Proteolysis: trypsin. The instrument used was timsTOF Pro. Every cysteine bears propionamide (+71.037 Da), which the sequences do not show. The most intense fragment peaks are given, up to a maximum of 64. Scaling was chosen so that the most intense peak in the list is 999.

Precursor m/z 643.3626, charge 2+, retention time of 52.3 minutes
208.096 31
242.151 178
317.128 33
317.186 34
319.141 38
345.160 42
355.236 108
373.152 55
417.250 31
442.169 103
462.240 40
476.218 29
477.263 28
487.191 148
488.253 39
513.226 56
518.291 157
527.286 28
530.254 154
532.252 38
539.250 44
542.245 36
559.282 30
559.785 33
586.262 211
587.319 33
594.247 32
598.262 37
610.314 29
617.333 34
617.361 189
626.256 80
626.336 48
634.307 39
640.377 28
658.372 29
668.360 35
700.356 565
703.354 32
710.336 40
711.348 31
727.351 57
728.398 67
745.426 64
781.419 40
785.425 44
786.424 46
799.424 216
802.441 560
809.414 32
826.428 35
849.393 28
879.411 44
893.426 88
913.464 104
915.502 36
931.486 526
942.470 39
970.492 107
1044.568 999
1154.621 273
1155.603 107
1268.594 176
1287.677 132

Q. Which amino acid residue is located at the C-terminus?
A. Arginine, written R.

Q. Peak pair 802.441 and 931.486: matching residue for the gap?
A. A residue mass of 129.043, that of glutamate (E), matches the observed gap of 129.045.

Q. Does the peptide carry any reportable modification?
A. No, none.

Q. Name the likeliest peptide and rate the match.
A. LQLEGQVTELR - 0.99

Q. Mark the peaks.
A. y3 +ELR at 417.250; y4 +T at 518.291; y5 +V at 617.361; y6 +Q at 745.426; y7 +G at 802.441; y8 +E at 931.486; y9 +L at 1044.568; b2 +LQ at 242.151; b3 +L at 355.236; y6-17 at 728.398; y7-17 at 785.425; y8-18 at 913.464; y10-18 at 1154.621; y10-17 at 1155.603

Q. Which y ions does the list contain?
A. y3, y4, y5, y6, y7, y8 and y9.